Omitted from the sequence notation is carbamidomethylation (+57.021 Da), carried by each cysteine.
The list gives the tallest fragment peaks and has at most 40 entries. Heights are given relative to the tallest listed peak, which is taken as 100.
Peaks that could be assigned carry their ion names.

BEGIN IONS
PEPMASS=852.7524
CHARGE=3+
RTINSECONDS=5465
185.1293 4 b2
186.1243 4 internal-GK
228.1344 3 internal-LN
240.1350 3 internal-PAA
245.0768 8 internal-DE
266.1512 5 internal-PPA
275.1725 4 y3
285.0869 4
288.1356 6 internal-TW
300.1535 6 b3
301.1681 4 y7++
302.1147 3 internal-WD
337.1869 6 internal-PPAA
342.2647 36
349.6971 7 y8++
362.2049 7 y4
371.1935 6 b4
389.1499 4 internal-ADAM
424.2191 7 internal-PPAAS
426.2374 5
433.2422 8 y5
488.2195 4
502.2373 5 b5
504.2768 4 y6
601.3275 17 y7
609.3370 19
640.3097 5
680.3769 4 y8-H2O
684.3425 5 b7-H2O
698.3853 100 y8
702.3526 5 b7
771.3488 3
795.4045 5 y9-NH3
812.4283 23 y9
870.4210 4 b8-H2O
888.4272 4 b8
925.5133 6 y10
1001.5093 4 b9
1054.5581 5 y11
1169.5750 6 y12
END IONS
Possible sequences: {"LADAMVTWIEAWDELNPPAASGKA": "almost certain"}
Modifications: none
Chemical formula: C115H174N28O36S
Error: -0.5 ppm
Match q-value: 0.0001
Neutral mass: 2555.235 Da

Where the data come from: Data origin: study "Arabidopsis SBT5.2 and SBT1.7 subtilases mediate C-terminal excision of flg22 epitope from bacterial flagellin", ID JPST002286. Proteolytic enzyme: trypsin. For these measurements the instrument was Q Exactive and fragmentation was done by HCD.